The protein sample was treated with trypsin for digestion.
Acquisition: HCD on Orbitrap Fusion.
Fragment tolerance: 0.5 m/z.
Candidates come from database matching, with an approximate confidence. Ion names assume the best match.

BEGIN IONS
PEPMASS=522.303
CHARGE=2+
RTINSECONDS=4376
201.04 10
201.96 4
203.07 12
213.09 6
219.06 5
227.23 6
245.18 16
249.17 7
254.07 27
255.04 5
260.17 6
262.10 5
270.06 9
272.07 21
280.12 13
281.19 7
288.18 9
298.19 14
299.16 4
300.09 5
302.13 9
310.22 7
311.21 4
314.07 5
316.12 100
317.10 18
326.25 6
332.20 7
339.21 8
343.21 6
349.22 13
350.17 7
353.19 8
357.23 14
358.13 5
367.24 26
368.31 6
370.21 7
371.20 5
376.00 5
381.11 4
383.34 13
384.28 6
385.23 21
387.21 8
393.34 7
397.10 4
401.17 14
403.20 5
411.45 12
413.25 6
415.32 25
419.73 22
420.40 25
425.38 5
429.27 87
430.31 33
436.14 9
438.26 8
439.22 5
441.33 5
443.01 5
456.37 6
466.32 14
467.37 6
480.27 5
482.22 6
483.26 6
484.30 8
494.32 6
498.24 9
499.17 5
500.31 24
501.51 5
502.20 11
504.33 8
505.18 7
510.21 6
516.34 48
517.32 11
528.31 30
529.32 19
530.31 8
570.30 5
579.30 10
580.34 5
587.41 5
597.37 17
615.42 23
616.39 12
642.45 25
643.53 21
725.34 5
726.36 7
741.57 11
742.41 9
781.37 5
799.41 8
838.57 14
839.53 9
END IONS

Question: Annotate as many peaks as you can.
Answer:
203.07  b2+
227.23  y2-H2O+
245.18  y2+
288.18  a3+
298.19  b3-H2O+
316.12  b3+
332.20  y3+
401.17  a4+
429.27  y4+ or b4+
516.34  y5+
517.32  y5+ M+1
528.31  b5+
597.37  b6-H2O+ or y6-H2O+
615.42  y6+
616.39  y6+ M+1
781.37  b8-H2O+
799.41  b8+

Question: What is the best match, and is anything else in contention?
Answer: SDIIVSPSIL
Match confidence: high, 99%

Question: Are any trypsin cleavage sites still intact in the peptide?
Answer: The peptide contains none.

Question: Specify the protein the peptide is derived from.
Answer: Ribulose-5-phosphate-3-epimerase, chloroplastic (RPE, Q9SAU2), residues 56 to 65; the same sequence is also encoded elsewhere (other genes: 1).

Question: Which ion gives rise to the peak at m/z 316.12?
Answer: At m/z 316.12: b3+, corresponding to the first 3 residues (SDI), charge 1+.

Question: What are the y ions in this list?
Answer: y2, y3, y5 and y6.